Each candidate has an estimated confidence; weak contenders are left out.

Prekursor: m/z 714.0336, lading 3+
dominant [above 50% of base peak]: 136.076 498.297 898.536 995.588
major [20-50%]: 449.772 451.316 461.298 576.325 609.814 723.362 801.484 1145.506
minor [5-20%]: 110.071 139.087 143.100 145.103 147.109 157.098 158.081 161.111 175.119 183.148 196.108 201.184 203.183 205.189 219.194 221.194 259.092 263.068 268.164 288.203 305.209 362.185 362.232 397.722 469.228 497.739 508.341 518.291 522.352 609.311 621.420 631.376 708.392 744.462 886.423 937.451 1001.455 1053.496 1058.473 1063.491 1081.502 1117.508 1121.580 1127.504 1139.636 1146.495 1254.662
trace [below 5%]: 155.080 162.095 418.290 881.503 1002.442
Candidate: [+304.2054]-GVDM[+15.9949]YDGSPPGLLTEIR, probability 99%
Calculated monoisotopic mass: 2139.0825 Da
Error: -1.6 ppm
Share of listed intensity explained: 68%
Backbone bonds with an ion: 15 of 16
Source protein: ABC transporter domain-containing protein (PHATRDRAFT_14778, B7G611)
Order not fixed by the main ion series: T14-E15
Fragment annotation:
498.297,y9^2
898.536,y8
995.588,y9
136.076,immonium Y
576.325,b3
723.362,b4
1145.506,b8
449.772,y8^2
801.484,y7
461.298,b2
175.119,y1
288.203,y2
631.376,y5
1127.504,b8-18
1139.636,y11
1081.502,b8-64
1001.455,b6
518.291,y4
937.451,b6-64
886.423,b5
268.164,internal PGL
1254.662,y12
1058.473,b7
1117.508,a8
263.068,internal DM[+15.9949]
744.462,y6
362.232,b1
155.080,internal PG
881.503,y8-17

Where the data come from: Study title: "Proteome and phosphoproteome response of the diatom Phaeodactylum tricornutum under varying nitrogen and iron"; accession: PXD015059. The sample derives from Phaeodactylum tricornutum. Experimental condition: material: cells. The peptides result from digestion with trypsin. Acquisition instrument: LTQ Orbitrap Velos.